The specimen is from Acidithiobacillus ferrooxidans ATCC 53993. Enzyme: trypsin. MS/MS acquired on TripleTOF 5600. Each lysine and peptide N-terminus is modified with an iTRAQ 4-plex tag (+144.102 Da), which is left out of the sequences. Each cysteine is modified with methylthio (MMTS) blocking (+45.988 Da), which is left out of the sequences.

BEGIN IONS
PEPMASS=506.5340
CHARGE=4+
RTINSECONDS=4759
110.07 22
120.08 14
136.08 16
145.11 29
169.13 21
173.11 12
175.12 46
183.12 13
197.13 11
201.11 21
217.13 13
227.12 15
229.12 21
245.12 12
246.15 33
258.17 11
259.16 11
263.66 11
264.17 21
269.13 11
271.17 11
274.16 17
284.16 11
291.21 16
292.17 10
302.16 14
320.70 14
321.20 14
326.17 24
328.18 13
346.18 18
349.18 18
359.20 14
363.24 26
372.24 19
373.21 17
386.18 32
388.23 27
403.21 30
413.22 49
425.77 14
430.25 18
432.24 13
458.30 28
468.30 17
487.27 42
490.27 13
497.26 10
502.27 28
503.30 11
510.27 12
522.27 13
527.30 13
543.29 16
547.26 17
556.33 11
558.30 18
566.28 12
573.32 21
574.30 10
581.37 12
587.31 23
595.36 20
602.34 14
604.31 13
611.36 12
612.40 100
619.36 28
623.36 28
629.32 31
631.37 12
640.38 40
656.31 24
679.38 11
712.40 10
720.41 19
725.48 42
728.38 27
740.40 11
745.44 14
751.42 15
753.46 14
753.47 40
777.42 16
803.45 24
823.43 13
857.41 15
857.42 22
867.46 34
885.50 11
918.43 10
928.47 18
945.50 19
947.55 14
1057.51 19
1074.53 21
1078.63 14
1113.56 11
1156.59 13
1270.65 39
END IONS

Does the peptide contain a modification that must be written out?
No, none.

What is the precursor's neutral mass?
2022.107 Da, from (m/z − 1.00728) × 4.

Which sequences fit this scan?
  ERPLIPVEAEVSRPMR | 0.99

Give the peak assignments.
175.12 = y1+; 403.21 = y3+; 373.21 = y6++; 945.50 = y8+; 1074.53 = y9+; 587.31 = y10++; 1270.65 = y11+; 274.16 = b1+; 430.25 = b2+; 527.30 = b3+; 640.38 = b4+; 320.70 = b4++; 753.47 = b5+; 425.77 = b6++; 1078.63 = b8+; 573.32 = b14+++; 386.18 = y3-NH3+; 629.32 = y5-NH3+; 728.38 = y6-NH3+; 857.42 = y7-NH3+; 928.47 = y8-NH3+; 1057.51 = y9-NH3+; 1156.59 = y10-NH3+; 740.40 = y13-NH3++; 413.22 = b2-NH3+; 623.36 = b4-NH3+; 612.40 = a4+; 502.27 = parent-NH3++++; 326.17 = internal PVE

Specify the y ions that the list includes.
y1, y3, y6, y8, y9, y10 and y11.

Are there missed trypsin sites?
Count: 0.

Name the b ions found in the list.
b1, b2, b3, b4, b5, b6, b8 and b14.

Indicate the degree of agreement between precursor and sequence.
Taking 506.5364 as the calculated m/z, the error equals -4.8 ppm.